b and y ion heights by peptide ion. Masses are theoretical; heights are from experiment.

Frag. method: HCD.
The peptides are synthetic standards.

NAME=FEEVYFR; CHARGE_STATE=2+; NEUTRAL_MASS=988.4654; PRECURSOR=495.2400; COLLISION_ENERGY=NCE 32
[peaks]
- 175.119: 17 (y1)
- 277.118: 30 (b2)
- 322.187: 12 (y2)
- 406.161: 7 (b3)
- 485.251: 31 (y3)
- 584.319: 34 (y4)
- 713.362: 100 (y5)
- 842.404: 35 (y6)
//

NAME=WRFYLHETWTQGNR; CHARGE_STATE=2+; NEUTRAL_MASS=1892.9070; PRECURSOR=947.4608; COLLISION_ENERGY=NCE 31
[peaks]
- 175.119: 100 (y1)
- 343.188: 65 (b2)
- 346.183: 20 (y3)
- 474.242: 25 (y4)
- 516.756: 12 (b7²⁺)
- 564.763: 12 (y9²⁺)
- 575.290: 20 (y5)
- 653.319: 20 (b4)
- 702.836: 12 (y11²⁺)
- 761.369: 32 (y6)
- 766.404: 43 (b5)
- 774.873: 11 (b11²⁺)
- 776.371: 25 (y12²⁺)
- 854.421: 22 (y13²⁺)
- 860.405: 19 (b13²⁺)
- 862.417: 94 (y7)
- 903.462: 40 (b6)
- 991.459: 52 (y8)
- 1032.505: 61 (b7)
- 1128.518: 75 (y9)
- 1133.553: 14 (b8)
- 1241.602: 38 (y10)
- 1319.632: 11 (b9)
- 1404.666: 31 (y11)
- 1548.738: 9 (b11)
- 1551.734: 76 (y12)
- 1719.803: 25 (b13)
//

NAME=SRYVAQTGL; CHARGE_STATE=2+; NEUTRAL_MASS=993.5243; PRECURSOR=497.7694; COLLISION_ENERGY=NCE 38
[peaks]
- 132.102: 71 (y1)
- 189.123: 76 (y2)
- 244.140: 23 (b2)
- 253.640: 2 (b4²⁺)
- 289.158: 6 (b5²⁺)
- 290.171: 18 (y3)
- 407.204: 23 (b3)
- 506.272: 61 (b4)
- 577.309: 100 (b5)
- 705.368: 64 (b6)
- 806.416: 8 (b7)
- 863.437: 15 (b8)
//

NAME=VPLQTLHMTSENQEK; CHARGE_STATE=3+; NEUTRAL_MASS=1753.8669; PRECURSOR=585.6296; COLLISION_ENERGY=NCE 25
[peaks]
- 147.113: 3 (y1)
- 197.128: 14 (b2)
- 395.235: 17 (b7²⁺)
- 460.755: 7 (b8²⁺)
- 483.713: 3 (y8²⁺)
- 511.279: 7 (b9²⁺)
- 518.257: 3 (y4)
- 552.243: 7 (y9²⁺)
- 659.309: 14 (y11²⁺)
- 723.338: 31 (y12²⁺)
- 734.332: 14 (y6)
- 779.880: 79 (y13²⁺)
- 789.462: 7 (b7)
- 828.406: 100 (y14²⁺)
- 835.379: 24 (y7)
- 966.420: 14 (y8)
- 1103.479: 3 (y9)
//

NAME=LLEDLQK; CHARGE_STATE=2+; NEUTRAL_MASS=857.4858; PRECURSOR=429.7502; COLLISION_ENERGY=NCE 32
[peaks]
- 147.113: 10 (y1)
- 227.175: 18 (b2)
- 275.171: 22 (y2)
- 373.208: 2 (y6²⁺)
- 388.255: 27 (y3)
- 471.245: 8 (b4)
- 503.282: 26 (y4)
- 632.325: 100 (y5)
- 745.409: 63 (y6)
//

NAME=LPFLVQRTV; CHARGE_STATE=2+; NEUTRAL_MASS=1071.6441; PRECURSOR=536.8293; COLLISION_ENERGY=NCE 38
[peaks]
- 211.144: 17 (b2)
- 219.134: 2 (y2)
- 358.213: 24 (b3)
- 375.235: 6 (y3)
- 471.297: 2 (b4)
- 480.287: 9 (y8²⁺)
- 503.294: 33 (y4)
- 570.365: 1 (b5)
- 602.362: 66 (y5)
- 698.424: 2 (b6)
- 715.446: 98 (y6)
- 862.515: 100 (y7)
- 959.567: 26 (y8)
//

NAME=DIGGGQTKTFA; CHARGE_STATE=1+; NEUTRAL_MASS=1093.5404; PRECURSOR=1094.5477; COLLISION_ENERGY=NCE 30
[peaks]
- 229.118: 10 (b2)
- 286.140: 12 (b3)
- 343.161: 18 (b4)
- 400.183: 20 (b5)
- 466.266: 48 (y4)
- 528.241: 31 (b6)
- 567.314: 32 (y5)
- 629.289: 50 (b7)
- 695.372: 7 (y6)
- 757.384: 17 (b8)
- 809.415: 11 (y8)
- 858.432: 100 (b9)
- 866.437: 32 (y9)
- 979.521: 18 (y10)
- 1005.500: 40 (b10)
//

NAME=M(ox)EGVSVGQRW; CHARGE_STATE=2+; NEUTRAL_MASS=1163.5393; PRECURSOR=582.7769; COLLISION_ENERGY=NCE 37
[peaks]
- 205.097: 42 (y1)
- 277.085: 47 (b2)
- 334.107: 34 (b3)
- 361.198: 5 (y2)
- 433.175: 5 (b4)
- 489.257: 5 (y3)
- 546.278: 70 (y4)
- 645.347: 28 (y5)
- 732.379: 100 (y6)
- 831.447: 23 (y7)
- 888.469: 68 (y8)
- 1017.511: 11 (y9)
//

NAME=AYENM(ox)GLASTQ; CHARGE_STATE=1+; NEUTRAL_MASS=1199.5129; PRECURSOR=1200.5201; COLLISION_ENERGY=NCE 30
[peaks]
- 147.076: 43 (y1)
- 235.108: 51 (b2)
- 248.124: 78 (y2)
- 335.156: 33 (y3)
- 364.150: 43 (b3)
- 406.193: 30 (y4)
- 478.193: 61 (b4)
- 519.277: 20 (y5)
- 576.299: 41 (y6)
- 625.229: 100 (b5)
- 682.250: 62 (b6)
- 723.334: 33 (y7)
- 795.334: 93 (b7)
- 837.377: 25 (y8)
- 866.371: 84 (b8)
- 953.403: 21 (b9)
//

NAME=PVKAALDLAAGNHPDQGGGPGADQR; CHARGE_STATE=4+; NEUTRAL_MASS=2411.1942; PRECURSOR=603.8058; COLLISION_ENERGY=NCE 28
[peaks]
- 175.119: 3 (y1)
- 197.128: 6 (b2)
- 290.694: 3 (b6²⁺)
- 303.178: 54 (y2)
- 322.162: 81 (y6²⁺)
- 348.208: 25 (b7²⁺)
- 350.672: 18 (y7²⁺)
- 379.183: 3 (y8²⁺)
- 396.261: 6 (b4)
- 404.750: 31 (b8²⁺)
- 407.694: 1 (y9²⁺)
- 418.204: 10 (y3)
- 440.269: 18 (b9²⁺)
- 467.298: 7 (b5)
- 475.787: 4 (b10²⁺)
- 489.242: 9 (y4)
- 533.614: 3 (b16³⁺)
- 535.577: 2 (y17³⁺)
- 546.263: 33 (y5)
- 552.622: 5 (b17³⁺)
- 571.629: 3 (b18³⁺)
- 577.763: 10 (y12²⁺)
- 580.382: 10 (b6)
- 590.636: 2 (b19³⁺)
- 629.849: 3 (b13²⁺)
- 643.316: 29 (y6)
- 646.292: 7 (y13²⁺)
- 695.409: 31 (b7)
- 700.337: 9 (y7)
- 703.314: 4 (y14²⁺)
- 731.825: 45 (y15²⁺)
- 735.889: 3 (b15²⁺)
- 739.365: 5 (y23³⁺)
- 757.359: 7 (y8)
- 767.343: 100 (y16²⁺)
- 772.388: 2 (y24³⁺)
- 799.918: 3 (b16²⁺)
- 802.862: 69 (y17²⁺)
- 808.493: 12 (b8)
- 814.380: 9 (y9)
- 828.429: 4 (b17²⁺)
- 856.939: 8 (b18²⁺)
- 859.404: 9 (y18²⁺)
- 879.530: 7 (b9)
- 885.450: 29 (b19²⁺)
- 916.917: 4 (y19²⁺)
- 942.439: 4 (y10)
- 1057.466: 1 (y11)
- 1154.518: 15 (y12)
- 1258.690: 1 (b13)
//

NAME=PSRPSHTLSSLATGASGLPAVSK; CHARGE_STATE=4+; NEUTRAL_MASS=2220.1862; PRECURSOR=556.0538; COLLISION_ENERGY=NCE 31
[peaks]
- 147.113: 3 (y1)
- 234.145: 14 (y2)
- 251.155: 18 (y5²⁺)
- 307.697: 3 (y6²⁺)
- 331.672: 2 (b6²⁺)
- 333.213: 9 (y3)
- 341.193: 2 (b3)
- 379.724: 2 (y8²⁺)
- 382.196: 8 (b7²⁺)
- 404.250: 5 (y4)
- 412.223: 2 (b12³⁺)
- 438.738: 9 (b8²⁺)
- 445.905: 2 (b13³⁺)
- 464.913: 2 (b14³⁺)
- 482.254: 9 (b9²⁺)
- 501.303: 100 (y5)
- 517.602: 2 (b16³⁺)
- 525.770: 28 (b10²⁺)
- 574.304: 3 (b18³⁺)
- 582.312: 33 (b11²⁺)
- 595.323: 2 (y19³⁺)
- 614.387: 10 (y6)
- 617.831: 42 (b12²⁺)
- 630.334: 1 (b20³⁺)
- 662.337: 5 (b6)
- 668.354: 14 (b13²⁺)
- 671.409: 37 (y7)
- 696.865: 36 (b14²⁺)
- 732.384: 16 (b15²⁺)
- 758.441: 41 (y8)
- 763.385: 3 (b7)
- 775.900: 3 (b16²⁺)
- 804.410: 11 (b17²⁺)
- 829.478: 6 (y9)
- 860.952: 3 (b18²⁺)
- 876.469: 4 (b8)
- 886.499: 8 (y10)
- 963.501: 2 (b9)
- 1163.617: 3 (b11)
//

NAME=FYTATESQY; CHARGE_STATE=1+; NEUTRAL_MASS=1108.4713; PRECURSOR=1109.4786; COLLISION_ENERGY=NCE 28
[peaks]
- 182.081: 4 (y1)
- 310.140: 51 (y2)
- 311.139: 79 (b2)
- 397.172: 63 (y3)
- 412.187: 100 (b3)
- 483.224: 41 (b4)
- 526.214: 21 (y4)
- 584.271: 51 (b5)
- 627.262: 49 (y5)
- 698.299: 24 (y6)
- 713.314: 63 (b6)
- 799.347: 43 (y7)
- 800.346: 38 (b7)
- 928.405: 29 (b8)
//